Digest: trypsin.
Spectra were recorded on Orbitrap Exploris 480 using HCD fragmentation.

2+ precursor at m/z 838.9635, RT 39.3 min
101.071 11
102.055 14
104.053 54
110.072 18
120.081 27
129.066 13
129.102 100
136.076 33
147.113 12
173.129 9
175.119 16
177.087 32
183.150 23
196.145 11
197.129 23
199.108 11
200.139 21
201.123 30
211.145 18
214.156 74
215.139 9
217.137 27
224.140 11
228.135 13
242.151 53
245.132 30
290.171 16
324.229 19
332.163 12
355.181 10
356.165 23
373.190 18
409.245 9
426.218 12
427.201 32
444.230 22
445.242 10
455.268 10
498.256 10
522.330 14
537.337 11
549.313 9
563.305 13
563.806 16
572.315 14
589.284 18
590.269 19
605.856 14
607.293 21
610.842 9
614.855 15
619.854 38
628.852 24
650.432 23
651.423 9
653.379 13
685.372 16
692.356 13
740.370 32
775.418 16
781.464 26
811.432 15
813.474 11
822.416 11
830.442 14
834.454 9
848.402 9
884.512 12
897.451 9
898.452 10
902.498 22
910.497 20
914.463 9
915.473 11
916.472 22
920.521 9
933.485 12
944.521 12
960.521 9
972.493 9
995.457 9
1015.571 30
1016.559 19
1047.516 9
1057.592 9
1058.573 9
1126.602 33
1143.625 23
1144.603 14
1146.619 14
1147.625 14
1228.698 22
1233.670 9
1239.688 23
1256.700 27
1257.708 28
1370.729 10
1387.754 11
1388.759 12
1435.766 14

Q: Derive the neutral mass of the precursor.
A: The value is 1675.912 Da, the product of (m/z − 1.00728) and 2.

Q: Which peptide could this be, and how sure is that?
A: QIMAYKPTPILMLSA
ID confidence: 99%
Runners-up: n/a

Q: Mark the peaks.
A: y2 177.09; y3 290.17; y11 1233.67; y13 1435.77; b2 242.15; b3 373.19; b4 444.23; b5 607.29; b8 933.49; b10 1143.63; b10^2 572.32; b11 1256.70; b11^2 628.85; b12 1387.75; b2-H2O 224.14; b3-H2O 355.18; b3-NH3 356.17; b4-H2O 426.22; b4-NH3 427.20; b5-H2O 589.28; b5-NH3 590.27; b8-H2O 915.47; b8-NH3 916.47; b10-NH3 1126.60; b10-H2O^2 563.31; b10-NH3^2 563.81; b11-NH3 1239.69; b11-H2O^2 619.85; b12-NH3 1370.73; b12-H2O^2 685.37; a1 101.07; a2 214.16; parent-NH3^2 830.44; int. LS-CO 173.13; int. PI-CO 183.15; int. PT 199.11; int. LS 201.12; int. PI 211.15; int. IM-CO 217.14; int. IM 245.13; int. PIL 324.23; int. MLS 332.16; int. PTPI 409.25; int. PILM 455.27; int. PTPIL 522.33; imm(M) 104.05; imm(Y) 136.08; b11 M+1 1257.71; b12 M+1 1388.76

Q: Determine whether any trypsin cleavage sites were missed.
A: The peptide contains none.